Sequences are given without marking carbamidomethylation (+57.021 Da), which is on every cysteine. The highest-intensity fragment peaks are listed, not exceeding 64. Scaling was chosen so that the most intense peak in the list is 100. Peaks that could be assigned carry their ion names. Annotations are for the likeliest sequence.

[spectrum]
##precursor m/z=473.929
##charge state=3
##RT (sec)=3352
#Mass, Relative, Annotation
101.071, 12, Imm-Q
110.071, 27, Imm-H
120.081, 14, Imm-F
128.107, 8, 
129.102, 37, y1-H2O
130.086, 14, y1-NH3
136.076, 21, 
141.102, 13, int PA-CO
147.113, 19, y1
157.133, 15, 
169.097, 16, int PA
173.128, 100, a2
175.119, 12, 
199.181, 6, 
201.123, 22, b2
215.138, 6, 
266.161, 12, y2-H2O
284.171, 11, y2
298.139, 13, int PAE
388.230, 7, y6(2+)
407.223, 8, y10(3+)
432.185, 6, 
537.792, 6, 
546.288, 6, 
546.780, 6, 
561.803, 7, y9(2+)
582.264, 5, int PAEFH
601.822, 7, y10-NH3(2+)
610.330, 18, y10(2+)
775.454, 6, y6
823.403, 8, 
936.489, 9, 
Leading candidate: TVPAEFHQLIHK, strong
Modifications: none
Backbone bonds with an ion: 5 of 11
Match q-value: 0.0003
Protein match: Beta-ketoacyl-[acyl-carrier-protein] synthase III (fabH, A0ABN3Z6N6)
Location: 225-236
Measured neutral mass: 1418.765 Da

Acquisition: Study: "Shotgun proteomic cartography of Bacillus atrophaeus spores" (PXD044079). The sample was taken from Bacillus atrophaeus ATCC 9372. Recorded for this sample: strain: ATCC 9372; material: spores; extract: SDS-PAGE single band, trypsin digest. The digestion used trypsin. Analysis was carried out on Q Exactive HF.